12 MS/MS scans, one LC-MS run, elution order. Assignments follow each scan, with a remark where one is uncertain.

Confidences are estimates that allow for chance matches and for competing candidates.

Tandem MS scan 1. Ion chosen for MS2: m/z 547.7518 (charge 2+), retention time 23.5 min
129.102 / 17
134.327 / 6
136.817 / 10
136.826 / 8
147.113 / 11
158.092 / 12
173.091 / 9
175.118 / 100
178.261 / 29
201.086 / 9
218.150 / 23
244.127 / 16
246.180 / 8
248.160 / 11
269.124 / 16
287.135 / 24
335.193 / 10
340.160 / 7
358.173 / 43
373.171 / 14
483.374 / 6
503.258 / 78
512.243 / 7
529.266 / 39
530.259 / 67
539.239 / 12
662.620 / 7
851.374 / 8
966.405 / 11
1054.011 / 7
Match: KDSNEADSTK
Confidence: fairly confident
Assigned peaks:
y_1-H2O	129.10
b_2	244.13
precursor-NH3^2+	539.24
y_1	147.11
y_2	248.16
y_9	966.41
y_3	335.19
y_8	851.37

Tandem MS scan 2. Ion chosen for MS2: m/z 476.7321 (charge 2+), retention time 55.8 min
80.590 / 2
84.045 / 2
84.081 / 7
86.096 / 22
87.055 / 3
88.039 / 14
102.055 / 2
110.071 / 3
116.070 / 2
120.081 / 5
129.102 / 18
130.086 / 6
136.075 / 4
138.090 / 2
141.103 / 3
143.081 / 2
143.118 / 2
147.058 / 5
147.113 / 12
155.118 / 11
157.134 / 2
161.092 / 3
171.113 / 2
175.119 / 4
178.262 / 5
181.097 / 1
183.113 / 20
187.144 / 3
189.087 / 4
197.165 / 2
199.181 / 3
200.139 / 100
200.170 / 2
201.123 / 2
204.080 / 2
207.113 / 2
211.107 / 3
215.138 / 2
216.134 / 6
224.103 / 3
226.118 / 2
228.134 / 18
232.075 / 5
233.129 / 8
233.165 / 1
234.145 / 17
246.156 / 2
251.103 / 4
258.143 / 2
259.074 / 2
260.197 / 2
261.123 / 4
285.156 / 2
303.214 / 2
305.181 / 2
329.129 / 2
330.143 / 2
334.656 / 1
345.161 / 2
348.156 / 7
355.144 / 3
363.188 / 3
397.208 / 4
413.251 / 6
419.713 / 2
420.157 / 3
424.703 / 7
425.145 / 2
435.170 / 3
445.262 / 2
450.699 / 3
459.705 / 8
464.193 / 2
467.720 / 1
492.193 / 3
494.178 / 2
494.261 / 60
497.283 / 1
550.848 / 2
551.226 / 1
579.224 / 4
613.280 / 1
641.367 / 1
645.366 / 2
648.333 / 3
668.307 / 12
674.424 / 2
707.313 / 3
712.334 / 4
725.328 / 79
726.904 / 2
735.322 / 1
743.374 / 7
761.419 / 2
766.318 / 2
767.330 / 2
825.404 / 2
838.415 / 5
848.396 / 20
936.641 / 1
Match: NLGC[+71.0371]PYSK
Confidence: fairly confident
Assigned peaks:
a_2	200.14
y_6	725.33
y_4	494.26
imm. L/I	86.10
y_1-H2O	129.10
b_2	228.13
y_2	234.15
y_1	147.11
y_5	668.31
internal PY-CO	233.13
internal PYS	348.16
imm. K-NH3	84.08
y_1-NH3	130.09
y_2-H2O	216.13
y_7	838.42
internal GC[+71.0371]	232.08
y_3	397.21
internal YS	251.10
imm. Y	136.08
internal PY	261.12
internal GC[+71.0371]PY	492.19
internal C[+71.0371]PY	435.17
a_1	87.06
b_2-NH3	211.11
y_6-H2O	707.31
internal GC[+71.0371]P	329.13
y_7^2+	419.71
internal GC[+71.0371]-CO	204.08
internal LG	171.11
b_3	285.16
internal LG-CO	143.12
internal LGC[+71.0371]	345.16
internal PYS-H2O	330.14
y_5^2+	334.66

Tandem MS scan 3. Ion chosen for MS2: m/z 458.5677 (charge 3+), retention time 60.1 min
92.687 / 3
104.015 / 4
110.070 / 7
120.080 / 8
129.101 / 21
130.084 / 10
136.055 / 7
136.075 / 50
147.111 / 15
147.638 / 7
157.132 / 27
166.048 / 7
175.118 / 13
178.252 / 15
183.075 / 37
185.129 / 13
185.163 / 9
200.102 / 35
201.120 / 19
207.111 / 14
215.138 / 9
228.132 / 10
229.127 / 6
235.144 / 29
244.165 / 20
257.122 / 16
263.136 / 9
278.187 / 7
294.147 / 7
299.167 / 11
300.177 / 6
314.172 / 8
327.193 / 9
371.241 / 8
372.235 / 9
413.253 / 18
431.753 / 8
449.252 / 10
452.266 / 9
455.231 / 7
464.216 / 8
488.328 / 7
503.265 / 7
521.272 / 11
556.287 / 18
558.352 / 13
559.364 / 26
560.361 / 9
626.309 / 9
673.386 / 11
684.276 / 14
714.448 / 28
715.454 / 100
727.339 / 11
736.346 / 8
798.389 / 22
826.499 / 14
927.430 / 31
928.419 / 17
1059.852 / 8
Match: VYAIEATC[+71.0371]HAPK
Confidence: fairly confident
Assigned peaks:
imm. Y	136.08
y_8	927.43
a_2	235.14
y_7	798.39
y_1-H2O	129.10
y_2	244.17
y_10^2+	556.29
y_1	147.11
y_1-NH3	130.08
y_4	452.27
b_2	263.14
y_5	626.31
internal AIE	314.17
y_8^2+	464.22
imm. H	110.07

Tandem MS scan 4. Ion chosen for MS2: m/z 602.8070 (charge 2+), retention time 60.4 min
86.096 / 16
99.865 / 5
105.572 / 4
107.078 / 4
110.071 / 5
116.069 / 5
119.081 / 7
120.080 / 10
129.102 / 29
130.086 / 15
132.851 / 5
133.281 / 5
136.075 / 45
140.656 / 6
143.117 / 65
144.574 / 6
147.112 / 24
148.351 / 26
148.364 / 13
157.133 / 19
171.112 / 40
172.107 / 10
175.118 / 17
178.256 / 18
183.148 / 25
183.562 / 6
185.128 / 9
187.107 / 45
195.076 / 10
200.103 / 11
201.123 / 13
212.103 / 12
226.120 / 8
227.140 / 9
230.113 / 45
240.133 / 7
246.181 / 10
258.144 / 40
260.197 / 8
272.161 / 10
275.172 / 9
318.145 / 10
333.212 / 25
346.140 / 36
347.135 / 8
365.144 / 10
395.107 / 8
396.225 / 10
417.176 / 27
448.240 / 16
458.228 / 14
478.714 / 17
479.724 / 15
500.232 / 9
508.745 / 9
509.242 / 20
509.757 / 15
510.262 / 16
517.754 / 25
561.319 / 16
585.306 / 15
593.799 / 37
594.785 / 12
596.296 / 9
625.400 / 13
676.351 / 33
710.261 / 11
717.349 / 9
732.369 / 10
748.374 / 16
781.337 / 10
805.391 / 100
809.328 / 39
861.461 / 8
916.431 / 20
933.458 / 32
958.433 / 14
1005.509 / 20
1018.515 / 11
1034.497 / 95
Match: AVTQEDIDSVK
Confidence: confident
Assigned peaks:
y_7	805.39
y_9	1034.50
a_2	143.12
internal TQ	230.11
internal SV	187.11
b_2	171.11
precursor-H2O^2+	593.80
y_6	676.35
y_8	933.46
y_1-H2O	129.10
y_3	333.21
y_9^2+	517.75
y_1	147.11
y_9-NH3^2+	509.24
y_8-NH3	916.43
y_5	561.32
imm. L/I	86.10
y_4	448.24
y_1-NH3	130.09
y_8-H2O^2+	458.23
internal VT	201.12
internal TQ-H2O	212.10
b_3	272.16
y_2	246.18
y_9-H2O^2+	508.75

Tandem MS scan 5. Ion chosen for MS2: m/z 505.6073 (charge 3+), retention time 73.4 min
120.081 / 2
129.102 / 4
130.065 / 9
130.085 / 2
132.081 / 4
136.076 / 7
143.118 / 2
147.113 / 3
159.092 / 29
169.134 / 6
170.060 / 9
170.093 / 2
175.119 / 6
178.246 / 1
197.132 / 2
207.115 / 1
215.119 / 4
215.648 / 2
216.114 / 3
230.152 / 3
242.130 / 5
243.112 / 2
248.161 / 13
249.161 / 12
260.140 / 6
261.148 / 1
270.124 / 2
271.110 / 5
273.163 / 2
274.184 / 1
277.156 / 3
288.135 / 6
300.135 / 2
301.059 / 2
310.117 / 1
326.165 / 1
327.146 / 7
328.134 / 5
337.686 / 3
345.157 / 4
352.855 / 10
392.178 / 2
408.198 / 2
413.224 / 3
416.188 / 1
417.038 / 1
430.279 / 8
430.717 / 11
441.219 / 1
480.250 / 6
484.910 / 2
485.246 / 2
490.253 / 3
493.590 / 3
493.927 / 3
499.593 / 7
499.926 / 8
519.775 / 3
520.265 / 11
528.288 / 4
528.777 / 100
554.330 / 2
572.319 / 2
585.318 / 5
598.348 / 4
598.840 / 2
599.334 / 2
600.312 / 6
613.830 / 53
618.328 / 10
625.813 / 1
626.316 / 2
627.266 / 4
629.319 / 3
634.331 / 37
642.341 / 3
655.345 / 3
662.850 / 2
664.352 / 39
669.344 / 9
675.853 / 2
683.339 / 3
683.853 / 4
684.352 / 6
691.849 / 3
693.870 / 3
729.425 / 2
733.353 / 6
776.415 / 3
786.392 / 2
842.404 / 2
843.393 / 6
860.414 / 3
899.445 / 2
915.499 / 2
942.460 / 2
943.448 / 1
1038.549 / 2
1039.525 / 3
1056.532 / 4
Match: RDGSLAWLRPDTK
Confidence: confident
Assigned peaks:
y_11-NH3^2+	613.83
b_11^2+	634.33
imm. W	159.09
y_2	248.16
precursor-NH3^3+	499.93
b_6	600.31
y_10-NH3^2+	585.32
y_1-H2O	129.10
b_9^2+	528.29
b_9-NH3^2+	519.78
y_1	147.11
y_2-H2O	230.15
a_6	572.32
y_6	729.43
y_7	915.50
b_7	786.39
y_1-NH3	130.09
b_9-NH3	1038.55
b_11-NH3^2+ iso1	626.32
b_12-H2O^2+	675.85
b_4	416.19
b_11-NH3^2+	625.81

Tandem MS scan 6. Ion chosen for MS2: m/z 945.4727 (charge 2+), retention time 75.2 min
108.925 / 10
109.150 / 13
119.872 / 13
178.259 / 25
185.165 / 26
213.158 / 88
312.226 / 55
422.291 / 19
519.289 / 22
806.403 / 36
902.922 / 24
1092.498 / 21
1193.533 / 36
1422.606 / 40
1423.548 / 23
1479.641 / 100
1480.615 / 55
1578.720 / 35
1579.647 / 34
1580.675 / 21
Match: VIVVGGGDTGNDC[+71.0371]LGTSVR
Confidence: fairly confident
Assigned peaks:
y_15	1479.64
b_2	213.16
b_3	312.23
y_14	1422.61
y_7	806.40
y_11	1193.53
y_16	1578.72
a_2	185.17
y_5	519.29
y_10	1092.50

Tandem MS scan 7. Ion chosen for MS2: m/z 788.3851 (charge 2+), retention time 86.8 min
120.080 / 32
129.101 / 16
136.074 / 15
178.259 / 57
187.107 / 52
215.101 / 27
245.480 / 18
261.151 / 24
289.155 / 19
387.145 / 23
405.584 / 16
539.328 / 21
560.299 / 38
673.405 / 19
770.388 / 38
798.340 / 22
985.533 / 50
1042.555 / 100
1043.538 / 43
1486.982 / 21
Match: DVDGFGPTNIGELNK
Confidence: fairly confident
Assigned peaks:
y_10	1042.56
a_2	187.11
y_9	985.53
y_5	560.30
y_7-NH3	770.39
imm. F	120.08
b_2	215.10
y_2	261.15
b_4	387.15
y_1-H2O	129.10

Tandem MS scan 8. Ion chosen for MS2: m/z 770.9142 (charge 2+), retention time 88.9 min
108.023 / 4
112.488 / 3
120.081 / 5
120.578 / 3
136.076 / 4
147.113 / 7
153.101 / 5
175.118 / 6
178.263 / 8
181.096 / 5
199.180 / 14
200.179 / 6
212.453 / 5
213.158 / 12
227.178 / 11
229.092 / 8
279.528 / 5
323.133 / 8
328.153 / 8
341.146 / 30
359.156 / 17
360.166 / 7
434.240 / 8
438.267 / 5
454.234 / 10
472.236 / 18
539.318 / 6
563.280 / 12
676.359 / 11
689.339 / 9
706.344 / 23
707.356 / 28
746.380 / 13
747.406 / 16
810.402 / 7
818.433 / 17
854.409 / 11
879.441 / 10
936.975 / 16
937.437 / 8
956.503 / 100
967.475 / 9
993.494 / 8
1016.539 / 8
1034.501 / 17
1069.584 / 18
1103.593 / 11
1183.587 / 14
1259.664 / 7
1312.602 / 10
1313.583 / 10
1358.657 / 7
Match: ETQLLPIGGLQEDK
Confidence: fairly confident
Assigned peaks:
y_9	956.50
b_3-H2O	341.15
b_4	472.24
y_10	1069.58
b_3	359.16
y_7	746.38
b_4-H2O	454.23
y_6	689.34
y_1	147.11

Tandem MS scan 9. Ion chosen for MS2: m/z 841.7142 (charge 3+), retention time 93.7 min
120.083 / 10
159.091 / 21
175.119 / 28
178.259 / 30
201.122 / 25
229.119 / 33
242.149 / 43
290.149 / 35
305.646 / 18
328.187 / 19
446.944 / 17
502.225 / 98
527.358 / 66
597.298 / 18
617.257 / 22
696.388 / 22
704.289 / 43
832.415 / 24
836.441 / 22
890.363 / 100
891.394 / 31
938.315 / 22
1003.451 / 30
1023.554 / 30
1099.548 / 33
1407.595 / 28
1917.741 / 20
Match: IQEVPHEGPMC[+71.0371]DLLWSDPDDR
Confidence: leaning
Close rivals: LQEVPHEGPMC[+71.0371]DLLWSDPDDR (doubtful)
Assigned peaks (best match):
y_7	890.36
y_4	502.23
y_6	704.29
b_2	242.15
y_2	290.15
internal EV	229.12
y_8	1003.45
b_12	1407.60
y_1	175.12
internal EV-CO	201.12
y_5	617.26
imm. W	159.09

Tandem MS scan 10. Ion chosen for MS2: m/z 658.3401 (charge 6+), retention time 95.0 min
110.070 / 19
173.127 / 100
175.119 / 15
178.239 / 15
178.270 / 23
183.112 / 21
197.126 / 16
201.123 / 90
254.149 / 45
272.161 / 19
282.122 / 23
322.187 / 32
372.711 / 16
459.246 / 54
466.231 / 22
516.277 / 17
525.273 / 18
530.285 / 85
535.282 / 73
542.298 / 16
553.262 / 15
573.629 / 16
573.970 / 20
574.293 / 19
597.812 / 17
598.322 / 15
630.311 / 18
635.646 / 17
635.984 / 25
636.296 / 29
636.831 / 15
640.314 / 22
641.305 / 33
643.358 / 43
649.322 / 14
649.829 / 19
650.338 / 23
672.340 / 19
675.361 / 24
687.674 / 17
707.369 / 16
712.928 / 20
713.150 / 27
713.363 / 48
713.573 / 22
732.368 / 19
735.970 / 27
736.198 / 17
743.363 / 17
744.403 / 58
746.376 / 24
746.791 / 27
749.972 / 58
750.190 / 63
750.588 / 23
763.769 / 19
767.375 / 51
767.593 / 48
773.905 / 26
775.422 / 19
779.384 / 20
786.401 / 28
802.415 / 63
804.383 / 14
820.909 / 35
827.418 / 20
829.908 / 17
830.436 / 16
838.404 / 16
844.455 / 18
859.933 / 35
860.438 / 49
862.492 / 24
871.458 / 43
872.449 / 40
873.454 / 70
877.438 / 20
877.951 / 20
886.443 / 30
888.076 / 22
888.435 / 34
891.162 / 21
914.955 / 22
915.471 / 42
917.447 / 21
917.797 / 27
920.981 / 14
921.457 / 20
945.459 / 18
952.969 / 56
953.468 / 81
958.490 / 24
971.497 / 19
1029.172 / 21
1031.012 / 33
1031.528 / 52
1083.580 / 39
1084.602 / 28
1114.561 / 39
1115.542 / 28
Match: LSALSGHPVIWVATHDSIGVGEDGPTHQPIETLAHFR
Confidence: confident
Assigned peaks:
a_2	173.13
b_2	201.12
y_4	530.29
y_17^2+ iso1	953.47
y_14^3+	535.28
y_7	873.45
y_14^2+	802.42
y_6	744.40
y_17^2+	952.97
y_3	459.25
y_15^2+ iso1	860.44
b_3-H2O	254.15
y_5	643.36
y_9	1083.58
y_15^2+	859.93
y_19^2+	1031.01
y_2	322.19
b_17^2+	886.44
y_13^2+	773.91
y_17^3+ iso1	635.98
b_9	862.49
internal SGH	282.12
b_2-H2O	183.11
b_17-H2O^2+	877.44
b_19^2+	971.50
b_3	272.16
imm. H	110.07
b_9-H2O	844.46
y_17^3+	635.65
y_10-NH3^2+	597.81
y_13^3+	516.28
y_19^3+	687.67
y_6^2+	372.71
internal PV	197.13
y_15^3+	573.63
y_23^3+	838.40
y_9^2+	542.30
y_1	175.12

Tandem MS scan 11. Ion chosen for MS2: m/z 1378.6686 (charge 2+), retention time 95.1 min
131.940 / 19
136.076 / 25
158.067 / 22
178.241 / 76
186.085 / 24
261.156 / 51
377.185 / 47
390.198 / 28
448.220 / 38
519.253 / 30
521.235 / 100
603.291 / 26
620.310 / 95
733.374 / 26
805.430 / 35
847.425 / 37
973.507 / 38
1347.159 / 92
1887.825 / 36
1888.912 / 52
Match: YVNAATGKPAPM(ox)ISDDVYNIVMENK
Confidence: fairly confident
Assigned peaks:
y_4	521.24
b_6	620.31
y_2	261.16
b_3	377.19
b_4	448.22
b_10	973.51
y_7	847.43
b_8	805.43
b_5	519.25
y_3	390.20
y_5-NH3	603.29
imm. Y	136.08

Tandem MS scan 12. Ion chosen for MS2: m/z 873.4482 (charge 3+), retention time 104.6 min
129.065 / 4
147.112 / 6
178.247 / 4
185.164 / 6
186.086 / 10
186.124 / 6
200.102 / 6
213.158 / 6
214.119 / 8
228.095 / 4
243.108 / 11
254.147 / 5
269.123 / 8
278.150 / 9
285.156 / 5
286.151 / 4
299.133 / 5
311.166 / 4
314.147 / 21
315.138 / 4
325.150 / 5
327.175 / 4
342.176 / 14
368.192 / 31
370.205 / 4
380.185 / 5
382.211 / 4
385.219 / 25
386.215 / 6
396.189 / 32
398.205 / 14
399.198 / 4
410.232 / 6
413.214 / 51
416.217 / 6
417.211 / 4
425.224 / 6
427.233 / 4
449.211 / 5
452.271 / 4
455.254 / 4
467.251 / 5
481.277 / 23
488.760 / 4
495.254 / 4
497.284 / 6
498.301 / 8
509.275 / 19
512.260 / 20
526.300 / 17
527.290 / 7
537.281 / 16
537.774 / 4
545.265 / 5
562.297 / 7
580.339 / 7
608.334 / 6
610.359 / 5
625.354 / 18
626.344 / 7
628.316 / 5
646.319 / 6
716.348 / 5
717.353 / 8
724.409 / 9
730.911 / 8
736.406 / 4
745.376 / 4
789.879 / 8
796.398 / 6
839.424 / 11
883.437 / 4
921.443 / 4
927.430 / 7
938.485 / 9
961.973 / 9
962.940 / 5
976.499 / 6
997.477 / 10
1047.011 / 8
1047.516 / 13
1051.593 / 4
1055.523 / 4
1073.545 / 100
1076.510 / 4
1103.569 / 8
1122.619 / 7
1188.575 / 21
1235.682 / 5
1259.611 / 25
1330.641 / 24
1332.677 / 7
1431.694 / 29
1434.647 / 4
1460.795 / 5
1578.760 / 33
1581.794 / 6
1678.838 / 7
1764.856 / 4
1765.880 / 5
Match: AGANVIVAGTSVFTAADPHDVISFMK
Confidence: confident
Assigned peaks:
y_9	1073.55
b_5	413.21
y_14	1578.76
b_5-NH3	396.19
y_13	1431.69
a_5	385.22
y_11	1259.61
y_12	1330.64
y_10	1188.58
b_4	314.15
y_4	512.26
b_6-NH3	509.28
b_6	526.30
y_9^2+	537.28
internal GANV	342.18
y_20^2+ iso1	1047.52
internal GAN	243.11
y_7	839.42
y_19^2+	997.48
internal AN	186.09
y_18^2+	961.97
y_6	724.41
y_2	278.15
y_20^2+	1047.01
a_6	498.30
internal NV	214.12
y_21^2+	1103.57
y_14^2+	789.88
internal PHDVI	562.30
y_3	425.22
y_8	976.50
y_1	147.11
internal VI	213.16
b_7-NH3	608.33
b_3	200.10
internal NV-CO	186.12
internal VI-CO	185.16
internal ANV	285.16
internal PHDV	449.21
y_13^2+	716.35
y_9-H2O	1055.52
b_2	129.07
y_16	1764.86
b_9-NH3	736.41
a_4	286.15

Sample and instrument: The sample: organism: Saccharomyces cerevisiae. Proteolytic enzyme: trypsin. Fragmentation method: HCD.